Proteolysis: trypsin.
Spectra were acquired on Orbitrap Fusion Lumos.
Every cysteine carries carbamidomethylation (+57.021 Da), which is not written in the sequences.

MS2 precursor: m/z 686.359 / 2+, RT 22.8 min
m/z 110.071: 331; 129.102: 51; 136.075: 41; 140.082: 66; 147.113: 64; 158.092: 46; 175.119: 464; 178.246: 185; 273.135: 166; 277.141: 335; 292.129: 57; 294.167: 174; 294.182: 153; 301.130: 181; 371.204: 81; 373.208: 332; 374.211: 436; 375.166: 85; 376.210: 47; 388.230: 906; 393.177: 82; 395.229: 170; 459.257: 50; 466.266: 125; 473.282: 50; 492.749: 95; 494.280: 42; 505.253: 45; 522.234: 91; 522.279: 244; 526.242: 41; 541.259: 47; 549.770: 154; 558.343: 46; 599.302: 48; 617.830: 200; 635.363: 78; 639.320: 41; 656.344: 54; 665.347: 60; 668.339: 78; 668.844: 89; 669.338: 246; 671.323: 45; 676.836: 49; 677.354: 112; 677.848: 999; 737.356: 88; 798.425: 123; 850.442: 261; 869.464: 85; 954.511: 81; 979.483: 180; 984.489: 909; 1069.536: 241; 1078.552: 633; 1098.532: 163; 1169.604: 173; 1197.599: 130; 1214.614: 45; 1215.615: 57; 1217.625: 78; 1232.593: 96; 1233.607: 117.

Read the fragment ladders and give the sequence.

Precursor neutral mass is 1370.703 Da (m/z 686.359, charge state 2+).

Stepping through the y ions from the C-terminus, beginning from water plus a proton (19.018):
y1 175.119: +156.101 = R
y3 388.230: +213.111 = maybe G + R, or N + V; order not shown
y(n) 737.356: +349.126 = maybe W + Y; order not shown
y(n) 850.442: +113.086 = L/I
y(n) 979.483: +129.041 = E
y(n) 1078.552: +99.069 = V
MH+ - last y ion: 293.16 = maybe H + R; order not shown

b-ion series, N-terminus onward, starting at 1.007 (a proton):
b2 294.167: +293.160 = maybe H + R; order not shown
b4 522.279: +228.112 = maybe D + L/I, or E + V, or M + P; order not shown
b5 635.363: +113.084 = L/I
b6 798.425: +163.062 = Y
b7 869.464: +71.039 = A
b8 984.489: +115.025 = D
b9 1098.532: +114.043 = N
b10 1197.599: +99.067 = V
Last b ion to whole peptide (MH+, less water): 156.10 = R

Sequence with mass gaps: [293.160 Da]VELYADNVR. I and L are not distinguished.

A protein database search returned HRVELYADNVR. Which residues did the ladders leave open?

293.160: HR, 293.160 by calculation
Calculated mass 1370.705 Da; observed 1370.703 Da.

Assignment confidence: confident
Annotation:
110.071,immonium H
136.075,immonium Y
158.092,y_1-NH3
175.119,y_1
277.141,b_2-NH3
294.167,b_2
371.204,y_3-NH3
376.210,b_3-NH3
388.230,y_3
492.749,b_8++
494.280,a_4
505.253,b_4-NH3
522.279,b_4
541.259,b_9-NH3++
549.770,b_9++
599.302,b_10++
617.830,y_10++
635.363,b_5
677.354,precursor-H2O++
677.848,precursor-NH3++
737.356,y_6
798.425,b_6
850.442,y_7
869.464,b_7
979.483,y_8
984.489,b_8
1078.552,y_9
1098.532,b_9
1169.604,a_10
1197.599,b_10
1217.625,y_10-NH3